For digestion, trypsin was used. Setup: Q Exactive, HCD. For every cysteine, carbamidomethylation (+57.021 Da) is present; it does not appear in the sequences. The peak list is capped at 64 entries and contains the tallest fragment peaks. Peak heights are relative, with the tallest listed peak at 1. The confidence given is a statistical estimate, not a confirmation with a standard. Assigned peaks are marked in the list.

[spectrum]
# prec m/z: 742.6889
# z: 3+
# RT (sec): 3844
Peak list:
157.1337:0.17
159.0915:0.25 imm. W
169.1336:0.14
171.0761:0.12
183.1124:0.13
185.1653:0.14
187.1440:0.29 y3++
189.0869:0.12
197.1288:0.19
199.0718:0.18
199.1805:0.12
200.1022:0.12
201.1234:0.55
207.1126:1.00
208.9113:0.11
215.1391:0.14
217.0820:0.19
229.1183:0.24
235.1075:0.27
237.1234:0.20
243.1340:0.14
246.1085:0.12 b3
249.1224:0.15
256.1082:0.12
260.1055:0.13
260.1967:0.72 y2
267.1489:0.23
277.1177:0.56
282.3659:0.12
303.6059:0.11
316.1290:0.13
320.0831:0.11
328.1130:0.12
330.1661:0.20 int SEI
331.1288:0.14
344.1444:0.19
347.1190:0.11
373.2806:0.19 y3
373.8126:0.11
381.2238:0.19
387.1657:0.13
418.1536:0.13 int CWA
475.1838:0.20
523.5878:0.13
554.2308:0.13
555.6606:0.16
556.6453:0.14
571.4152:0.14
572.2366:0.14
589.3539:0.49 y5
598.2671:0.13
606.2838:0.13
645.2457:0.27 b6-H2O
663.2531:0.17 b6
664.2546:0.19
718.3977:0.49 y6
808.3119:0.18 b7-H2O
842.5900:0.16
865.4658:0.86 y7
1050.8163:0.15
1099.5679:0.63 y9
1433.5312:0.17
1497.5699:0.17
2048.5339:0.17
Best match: SGTCWAYSTLSFFESEILK - 85% or other - 15%
Molecular formula: C102H148N22O32S | Calculated monoisotopic mass: 2225.0351 Da | Share of listed intensity explained: 35% | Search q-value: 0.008 | Precursor neutral mass: 2225.045 Da | Order not fixed by the main ion series: S1-T3, C4-A6, Y7-L10, S11-F12, S15-E16, L18-K19